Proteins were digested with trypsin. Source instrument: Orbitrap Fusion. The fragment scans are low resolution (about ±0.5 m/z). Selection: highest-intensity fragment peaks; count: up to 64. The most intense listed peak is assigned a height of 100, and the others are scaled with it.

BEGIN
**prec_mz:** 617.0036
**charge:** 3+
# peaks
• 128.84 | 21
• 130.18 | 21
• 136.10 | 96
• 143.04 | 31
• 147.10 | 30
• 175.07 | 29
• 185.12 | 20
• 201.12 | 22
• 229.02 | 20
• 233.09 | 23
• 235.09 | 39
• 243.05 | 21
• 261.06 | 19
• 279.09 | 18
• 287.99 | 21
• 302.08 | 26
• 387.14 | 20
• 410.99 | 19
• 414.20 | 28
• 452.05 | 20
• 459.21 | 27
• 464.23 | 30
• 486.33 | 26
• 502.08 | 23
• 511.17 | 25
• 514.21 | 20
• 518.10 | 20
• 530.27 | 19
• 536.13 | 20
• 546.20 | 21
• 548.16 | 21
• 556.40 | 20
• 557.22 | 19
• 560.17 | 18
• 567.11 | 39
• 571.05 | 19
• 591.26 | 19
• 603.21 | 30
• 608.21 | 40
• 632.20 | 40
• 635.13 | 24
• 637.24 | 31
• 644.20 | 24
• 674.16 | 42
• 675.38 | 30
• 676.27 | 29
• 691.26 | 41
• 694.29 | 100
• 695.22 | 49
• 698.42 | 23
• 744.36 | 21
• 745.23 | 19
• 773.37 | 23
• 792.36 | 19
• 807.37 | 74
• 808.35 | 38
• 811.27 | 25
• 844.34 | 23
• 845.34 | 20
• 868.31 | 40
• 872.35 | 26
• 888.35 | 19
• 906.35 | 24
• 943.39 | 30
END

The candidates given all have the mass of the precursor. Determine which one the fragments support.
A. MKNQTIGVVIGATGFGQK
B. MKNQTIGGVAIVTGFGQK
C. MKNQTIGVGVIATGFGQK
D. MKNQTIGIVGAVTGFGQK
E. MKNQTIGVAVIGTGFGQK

Answer: E
Matched b and y ions by option: 14 for A, 12 for B, 14 for C, 13 for D and 16 for E.

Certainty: very strong
Explained peaks:
ion	m/z
y1	147.10
b2-NH3	243.05
b5++	302.08
b7++	387.14
b4	502.08
y5	536.13
y12++	567.11
b5	603.21
y6	637.24
y14++	674.16
y7	694.29
y7 M+1	695.22
b7	773.37
y8	807.37
y8 M+1	808.35
b8	872.35
y9	906.35
b9	943.39